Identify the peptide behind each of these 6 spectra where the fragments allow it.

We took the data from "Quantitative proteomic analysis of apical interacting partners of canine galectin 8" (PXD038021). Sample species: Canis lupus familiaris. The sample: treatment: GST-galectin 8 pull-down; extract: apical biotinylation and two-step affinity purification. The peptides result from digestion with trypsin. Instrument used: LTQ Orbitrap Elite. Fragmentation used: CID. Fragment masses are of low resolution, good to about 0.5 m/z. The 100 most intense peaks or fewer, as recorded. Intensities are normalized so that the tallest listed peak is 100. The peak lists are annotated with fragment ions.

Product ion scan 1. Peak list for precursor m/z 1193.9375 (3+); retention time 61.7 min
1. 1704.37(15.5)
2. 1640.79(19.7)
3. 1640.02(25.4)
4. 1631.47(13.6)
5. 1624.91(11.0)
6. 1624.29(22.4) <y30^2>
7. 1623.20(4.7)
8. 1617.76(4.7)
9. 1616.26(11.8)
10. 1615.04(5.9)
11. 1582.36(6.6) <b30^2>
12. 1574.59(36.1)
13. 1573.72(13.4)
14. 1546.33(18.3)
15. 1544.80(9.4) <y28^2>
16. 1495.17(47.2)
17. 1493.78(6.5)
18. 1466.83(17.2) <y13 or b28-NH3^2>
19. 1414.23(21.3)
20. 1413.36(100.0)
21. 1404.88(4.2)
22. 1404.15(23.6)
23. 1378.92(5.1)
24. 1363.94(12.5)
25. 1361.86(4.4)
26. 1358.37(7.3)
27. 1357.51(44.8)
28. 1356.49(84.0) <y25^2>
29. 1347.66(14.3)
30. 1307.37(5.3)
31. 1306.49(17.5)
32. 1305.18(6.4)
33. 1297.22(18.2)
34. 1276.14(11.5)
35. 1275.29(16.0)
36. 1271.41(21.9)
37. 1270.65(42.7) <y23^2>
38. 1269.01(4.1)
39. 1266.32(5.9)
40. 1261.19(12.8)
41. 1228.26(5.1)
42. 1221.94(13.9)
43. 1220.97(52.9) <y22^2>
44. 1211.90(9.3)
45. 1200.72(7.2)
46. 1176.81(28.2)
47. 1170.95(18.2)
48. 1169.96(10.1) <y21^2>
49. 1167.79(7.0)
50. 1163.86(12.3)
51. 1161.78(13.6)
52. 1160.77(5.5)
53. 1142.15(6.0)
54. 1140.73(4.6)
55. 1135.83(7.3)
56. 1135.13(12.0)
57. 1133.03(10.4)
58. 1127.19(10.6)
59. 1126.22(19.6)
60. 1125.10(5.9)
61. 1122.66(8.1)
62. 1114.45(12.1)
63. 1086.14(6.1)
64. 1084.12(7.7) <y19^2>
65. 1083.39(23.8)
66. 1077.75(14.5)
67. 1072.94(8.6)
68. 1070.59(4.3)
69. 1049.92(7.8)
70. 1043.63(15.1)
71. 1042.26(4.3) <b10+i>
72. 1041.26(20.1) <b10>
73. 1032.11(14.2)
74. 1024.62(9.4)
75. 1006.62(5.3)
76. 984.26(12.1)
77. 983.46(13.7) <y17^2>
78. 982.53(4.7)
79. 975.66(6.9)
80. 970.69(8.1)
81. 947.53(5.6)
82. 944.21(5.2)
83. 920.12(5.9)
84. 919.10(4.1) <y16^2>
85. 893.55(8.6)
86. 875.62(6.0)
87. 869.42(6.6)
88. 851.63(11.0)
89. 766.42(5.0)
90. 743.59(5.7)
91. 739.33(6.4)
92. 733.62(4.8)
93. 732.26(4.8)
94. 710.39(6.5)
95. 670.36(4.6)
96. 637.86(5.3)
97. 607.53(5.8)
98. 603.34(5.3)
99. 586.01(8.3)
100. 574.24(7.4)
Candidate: GEFTGTYITAVTATSNEIKESPLHGTQN(deam)TINKR [0.35]; alternatively GEFTGTYITAVTATSNEIKESPLHGTQ(deam)NTINKR [0.35]; alternatively GEFTGTYITAVTATSNEIKESPLHGTQNTIN(deam)KR [0.20]
The doubt is over which residue is modified.
Species: Gallus gallus

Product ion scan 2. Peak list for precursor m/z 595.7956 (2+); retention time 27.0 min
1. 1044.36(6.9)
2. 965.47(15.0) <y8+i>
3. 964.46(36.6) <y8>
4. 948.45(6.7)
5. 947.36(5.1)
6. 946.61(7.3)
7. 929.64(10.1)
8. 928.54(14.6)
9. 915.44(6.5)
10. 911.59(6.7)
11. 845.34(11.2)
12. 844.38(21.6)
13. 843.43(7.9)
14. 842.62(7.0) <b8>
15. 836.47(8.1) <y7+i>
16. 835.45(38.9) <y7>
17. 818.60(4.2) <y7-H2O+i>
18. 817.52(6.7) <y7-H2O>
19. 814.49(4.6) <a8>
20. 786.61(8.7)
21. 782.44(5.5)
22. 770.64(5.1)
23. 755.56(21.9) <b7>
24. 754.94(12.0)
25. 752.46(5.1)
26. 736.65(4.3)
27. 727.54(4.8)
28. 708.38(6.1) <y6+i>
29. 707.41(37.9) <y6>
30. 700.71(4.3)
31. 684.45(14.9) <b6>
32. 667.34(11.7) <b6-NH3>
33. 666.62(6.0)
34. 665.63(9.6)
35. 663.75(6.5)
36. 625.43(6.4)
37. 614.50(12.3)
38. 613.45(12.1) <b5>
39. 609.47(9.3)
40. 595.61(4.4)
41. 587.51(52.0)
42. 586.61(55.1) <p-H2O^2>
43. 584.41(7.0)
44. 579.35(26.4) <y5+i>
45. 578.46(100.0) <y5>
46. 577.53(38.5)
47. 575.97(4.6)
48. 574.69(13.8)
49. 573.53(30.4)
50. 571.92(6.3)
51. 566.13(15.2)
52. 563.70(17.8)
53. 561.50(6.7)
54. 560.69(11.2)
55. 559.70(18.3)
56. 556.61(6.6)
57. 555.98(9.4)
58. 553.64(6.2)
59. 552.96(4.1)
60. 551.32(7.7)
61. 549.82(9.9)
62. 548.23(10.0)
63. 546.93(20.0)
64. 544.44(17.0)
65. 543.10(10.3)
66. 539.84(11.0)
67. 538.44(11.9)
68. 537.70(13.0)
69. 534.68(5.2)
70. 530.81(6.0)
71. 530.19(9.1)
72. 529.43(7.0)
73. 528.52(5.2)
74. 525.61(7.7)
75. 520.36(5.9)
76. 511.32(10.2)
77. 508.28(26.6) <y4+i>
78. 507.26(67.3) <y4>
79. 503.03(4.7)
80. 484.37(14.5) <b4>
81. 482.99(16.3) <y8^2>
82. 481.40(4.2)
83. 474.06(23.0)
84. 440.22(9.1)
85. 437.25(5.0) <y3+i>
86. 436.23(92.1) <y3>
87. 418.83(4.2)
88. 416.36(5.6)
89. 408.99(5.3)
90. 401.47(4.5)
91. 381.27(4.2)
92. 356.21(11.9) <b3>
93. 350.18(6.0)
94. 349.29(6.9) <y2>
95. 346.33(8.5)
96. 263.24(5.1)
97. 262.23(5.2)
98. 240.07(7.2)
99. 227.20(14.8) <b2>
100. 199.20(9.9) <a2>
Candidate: LLEQEAASC(cam)R(me) [0.90]
Intensity explained: 48%

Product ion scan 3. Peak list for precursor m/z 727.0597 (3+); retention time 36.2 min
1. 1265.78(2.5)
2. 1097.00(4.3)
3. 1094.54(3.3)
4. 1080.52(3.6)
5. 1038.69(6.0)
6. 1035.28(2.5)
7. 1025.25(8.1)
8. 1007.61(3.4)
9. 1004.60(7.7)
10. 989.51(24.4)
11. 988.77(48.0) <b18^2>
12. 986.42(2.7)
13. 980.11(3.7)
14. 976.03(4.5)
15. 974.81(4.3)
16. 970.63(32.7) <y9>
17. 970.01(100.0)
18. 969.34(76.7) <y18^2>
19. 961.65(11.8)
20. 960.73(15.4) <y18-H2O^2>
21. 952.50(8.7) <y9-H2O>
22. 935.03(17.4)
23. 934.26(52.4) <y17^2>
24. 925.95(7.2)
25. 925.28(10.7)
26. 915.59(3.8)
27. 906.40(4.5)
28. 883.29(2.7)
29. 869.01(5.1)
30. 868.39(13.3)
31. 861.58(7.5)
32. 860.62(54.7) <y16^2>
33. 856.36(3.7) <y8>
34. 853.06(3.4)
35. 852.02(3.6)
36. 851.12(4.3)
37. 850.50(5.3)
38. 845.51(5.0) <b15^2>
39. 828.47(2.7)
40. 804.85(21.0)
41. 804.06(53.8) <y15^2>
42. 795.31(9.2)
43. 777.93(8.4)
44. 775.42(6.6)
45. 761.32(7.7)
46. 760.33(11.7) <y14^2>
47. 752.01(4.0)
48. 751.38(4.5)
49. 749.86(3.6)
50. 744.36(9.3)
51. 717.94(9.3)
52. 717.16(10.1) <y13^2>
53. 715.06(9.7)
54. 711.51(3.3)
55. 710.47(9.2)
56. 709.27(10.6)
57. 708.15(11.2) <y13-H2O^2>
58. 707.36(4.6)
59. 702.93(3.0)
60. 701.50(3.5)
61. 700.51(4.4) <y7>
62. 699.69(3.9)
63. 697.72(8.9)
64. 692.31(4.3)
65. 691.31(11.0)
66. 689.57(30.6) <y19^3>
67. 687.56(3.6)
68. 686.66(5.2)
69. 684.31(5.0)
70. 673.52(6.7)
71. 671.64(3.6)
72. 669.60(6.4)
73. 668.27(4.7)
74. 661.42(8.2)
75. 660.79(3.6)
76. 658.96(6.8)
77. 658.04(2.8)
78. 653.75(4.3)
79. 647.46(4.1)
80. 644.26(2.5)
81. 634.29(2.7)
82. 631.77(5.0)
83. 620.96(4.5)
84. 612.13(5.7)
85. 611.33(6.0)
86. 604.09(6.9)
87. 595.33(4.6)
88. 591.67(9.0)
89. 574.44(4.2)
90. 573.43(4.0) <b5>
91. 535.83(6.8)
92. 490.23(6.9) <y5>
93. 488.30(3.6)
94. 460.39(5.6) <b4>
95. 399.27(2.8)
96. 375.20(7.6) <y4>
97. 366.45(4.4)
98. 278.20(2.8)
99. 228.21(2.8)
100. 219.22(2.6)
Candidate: LKAFLSSPEHVNRPIN(deam)GNGK [0.55]; alternatively LKAFLSSPEHVNRPINGN(deam)GK [0.40]
The doubt is over which residue is modified.

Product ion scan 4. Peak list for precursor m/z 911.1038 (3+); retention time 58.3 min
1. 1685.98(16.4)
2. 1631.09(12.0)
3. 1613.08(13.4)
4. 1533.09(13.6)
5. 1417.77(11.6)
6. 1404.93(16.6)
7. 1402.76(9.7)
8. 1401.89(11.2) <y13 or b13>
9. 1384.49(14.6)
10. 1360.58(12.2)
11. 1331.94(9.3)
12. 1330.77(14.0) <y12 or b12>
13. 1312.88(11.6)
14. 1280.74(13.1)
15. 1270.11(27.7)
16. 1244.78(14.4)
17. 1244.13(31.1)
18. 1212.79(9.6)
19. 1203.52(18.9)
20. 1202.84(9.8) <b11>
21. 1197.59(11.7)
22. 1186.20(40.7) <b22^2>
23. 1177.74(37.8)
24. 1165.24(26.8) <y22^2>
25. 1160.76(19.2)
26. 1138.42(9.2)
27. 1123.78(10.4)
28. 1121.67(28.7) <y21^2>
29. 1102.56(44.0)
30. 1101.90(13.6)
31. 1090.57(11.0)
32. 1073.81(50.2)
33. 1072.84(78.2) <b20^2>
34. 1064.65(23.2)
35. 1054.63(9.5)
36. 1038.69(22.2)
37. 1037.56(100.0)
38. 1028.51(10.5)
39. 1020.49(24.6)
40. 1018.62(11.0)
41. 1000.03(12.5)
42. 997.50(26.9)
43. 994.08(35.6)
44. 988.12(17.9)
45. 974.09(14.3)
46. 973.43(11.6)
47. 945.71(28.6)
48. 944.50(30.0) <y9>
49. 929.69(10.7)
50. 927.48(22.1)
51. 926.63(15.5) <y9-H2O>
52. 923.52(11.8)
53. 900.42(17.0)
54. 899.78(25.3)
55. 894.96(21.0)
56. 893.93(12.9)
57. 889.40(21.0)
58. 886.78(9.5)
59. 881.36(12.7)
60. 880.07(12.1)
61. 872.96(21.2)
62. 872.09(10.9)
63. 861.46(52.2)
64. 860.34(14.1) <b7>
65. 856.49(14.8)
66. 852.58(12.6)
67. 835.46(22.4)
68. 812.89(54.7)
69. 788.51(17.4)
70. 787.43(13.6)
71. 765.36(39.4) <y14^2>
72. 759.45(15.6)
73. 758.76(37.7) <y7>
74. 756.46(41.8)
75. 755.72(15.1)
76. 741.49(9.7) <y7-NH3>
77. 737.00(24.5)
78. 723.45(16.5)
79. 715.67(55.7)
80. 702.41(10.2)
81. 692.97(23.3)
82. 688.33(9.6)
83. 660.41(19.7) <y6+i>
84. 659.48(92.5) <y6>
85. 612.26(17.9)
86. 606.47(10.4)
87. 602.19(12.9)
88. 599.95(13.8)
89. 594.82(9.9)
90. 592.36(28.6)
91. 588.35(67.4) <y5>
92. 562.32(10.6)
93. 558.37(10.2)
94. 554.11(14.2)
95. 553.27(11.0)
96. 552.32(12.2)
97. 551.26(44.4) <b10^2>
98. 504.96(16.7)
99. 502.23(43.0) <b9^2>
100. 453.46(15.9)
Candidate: C(cam)QNSKLEAAVTQAEQQ(deam)GEVALNDAR [0.25]; alternatively C(cam)QN(deam)SKLEAAVTQAEQQGEVALNDAR [0.25]; alternatively C(cam)Q(deam)NSKLEAAVTQAEQQGEVALNDAR [0.25]; alternatively C(cam)QNSKLEAAVTQAEQ(deam)QGEVALNDAR [0.10]
The doubt is over which residue is modified.

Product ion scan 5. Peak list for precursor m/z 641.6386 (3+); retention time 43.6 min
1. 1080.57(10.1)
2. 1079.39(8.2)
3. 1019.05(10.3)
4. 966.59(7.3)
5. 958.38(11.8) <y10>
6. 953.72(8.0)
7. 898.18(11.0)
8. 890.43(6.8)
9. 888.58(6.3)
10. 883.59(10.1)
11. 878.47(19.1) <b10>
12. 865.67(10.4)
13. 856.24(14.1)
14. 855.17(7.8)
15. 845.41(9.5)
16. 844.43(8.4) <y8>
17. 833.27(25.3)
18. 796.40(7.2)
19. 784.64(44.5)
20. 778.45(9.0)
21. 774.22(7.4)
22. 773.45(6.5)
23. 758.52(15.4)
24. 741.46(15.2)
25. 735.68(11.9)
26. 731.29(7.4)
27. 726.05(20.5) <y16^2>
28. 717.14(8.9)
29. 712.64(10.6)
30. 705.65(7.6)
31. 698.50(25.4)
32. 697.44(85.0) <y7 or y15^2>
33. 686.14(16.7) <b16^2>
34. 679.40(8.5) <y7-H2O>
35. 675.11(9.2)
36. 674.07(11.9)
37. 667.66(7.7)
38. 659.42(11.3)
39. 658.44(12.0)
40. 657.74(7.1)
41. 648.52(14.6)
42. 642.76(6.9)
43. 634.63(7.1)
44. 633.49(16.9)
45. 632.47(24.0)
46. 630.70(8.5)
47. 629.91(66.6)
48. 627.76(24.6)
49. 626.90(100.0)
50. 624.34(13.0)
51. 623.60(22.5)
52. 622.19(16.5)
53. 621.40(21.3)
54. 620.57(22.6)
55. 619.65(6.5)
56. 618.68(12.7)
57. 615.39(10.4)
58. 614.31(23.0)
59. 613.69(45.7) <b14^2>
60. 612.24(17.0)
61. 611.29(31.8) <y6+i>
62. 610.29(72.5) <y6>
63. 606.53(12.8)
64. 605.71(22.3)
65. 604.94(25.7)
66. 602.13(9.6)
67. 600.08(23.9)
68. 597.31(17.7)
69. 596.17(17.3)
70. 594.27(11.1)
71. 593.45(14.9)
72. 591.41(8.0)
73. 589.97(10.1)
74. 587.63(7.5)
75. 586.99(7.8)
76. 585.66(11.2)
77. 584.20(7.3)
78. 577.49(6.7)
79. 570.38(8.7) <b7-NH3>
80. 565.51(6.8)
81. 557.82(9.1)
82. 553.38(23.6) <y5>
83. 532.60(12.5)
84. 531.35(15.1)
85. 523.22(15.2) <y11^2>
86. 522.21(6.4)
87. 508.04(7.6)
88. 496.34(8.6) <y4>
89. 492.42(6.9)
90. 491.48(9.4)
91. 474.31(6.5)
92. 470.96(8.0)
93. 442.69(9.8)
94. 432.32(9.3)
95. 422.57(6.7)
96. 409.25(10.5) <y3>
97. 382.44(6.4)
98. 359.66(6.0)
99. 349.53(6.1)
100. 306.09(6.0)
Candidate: SKGSIGGGFSSGGFSGGSFSR [0.50]; alternatively SKGSLGGGFSSGGFSGGSFSR [0.50]
I/L variants: identical fragment masses.

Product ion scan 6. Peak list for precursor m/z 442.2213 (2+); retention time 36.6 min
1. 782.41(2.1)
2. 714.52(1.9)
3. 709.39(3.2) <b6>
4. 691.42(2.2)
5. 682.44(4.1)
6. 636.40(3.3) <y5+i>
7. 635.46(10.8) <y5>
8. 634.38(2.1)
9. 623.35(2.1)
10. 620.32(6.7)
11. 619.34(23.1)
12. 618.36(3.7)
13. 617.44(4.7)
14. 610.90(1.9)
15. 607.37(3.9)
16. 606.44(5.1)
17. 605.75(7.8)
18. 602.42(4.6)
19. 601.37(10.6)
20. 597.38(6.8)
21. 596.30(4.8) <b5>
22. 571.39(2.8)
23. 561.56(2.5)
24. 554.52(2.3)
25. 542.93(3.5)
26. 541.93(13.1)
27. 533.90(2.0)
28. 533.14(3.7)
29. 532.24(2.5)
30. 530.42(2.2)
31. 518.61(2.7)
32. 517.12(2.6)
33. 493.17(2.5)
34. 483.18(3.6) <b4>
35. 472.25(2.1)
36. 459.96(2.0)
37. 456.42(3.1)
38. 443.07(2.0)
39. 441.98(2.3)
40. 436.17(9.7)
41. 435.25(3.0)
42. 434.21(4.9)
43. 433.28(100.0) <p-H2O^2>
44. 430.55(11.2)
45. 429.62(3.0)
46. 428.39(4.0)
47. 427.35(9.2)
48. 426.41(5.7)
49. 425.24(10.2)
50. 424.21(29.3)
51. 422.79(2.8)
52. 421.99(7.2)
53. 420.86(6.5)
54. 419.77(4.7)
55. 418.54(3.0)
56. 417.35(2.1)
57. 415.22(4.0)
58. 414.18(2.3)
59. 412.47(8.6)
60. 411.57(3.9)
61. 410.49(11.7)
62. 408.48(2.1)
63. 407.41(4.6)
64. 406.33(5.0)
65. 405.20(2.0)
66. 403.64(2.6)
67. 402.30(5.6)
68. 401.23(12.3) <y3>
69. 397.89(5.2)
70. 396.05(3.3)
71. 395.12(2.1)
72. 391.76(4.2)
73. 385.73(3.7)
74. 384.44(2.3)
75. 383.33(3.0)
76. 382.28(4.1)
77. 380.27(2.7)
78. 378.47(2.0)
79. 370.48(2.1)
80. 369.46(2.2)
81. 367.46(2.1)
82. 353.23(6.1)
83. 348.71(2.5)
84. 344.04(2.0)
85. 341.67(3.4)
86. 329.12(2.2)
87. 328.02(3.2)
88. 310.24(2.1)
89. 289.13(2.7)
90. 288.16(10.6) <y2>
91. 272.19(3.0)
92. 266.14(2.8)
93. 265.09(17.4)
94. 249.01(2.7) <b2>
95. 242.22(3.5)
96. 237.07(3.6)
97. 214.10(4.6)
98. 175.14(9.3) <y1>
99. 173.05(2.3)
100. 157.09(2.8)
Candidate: M(ox)TM(diox)AILR [0.90]
Intensity explained: 28% | Species: Canis lupus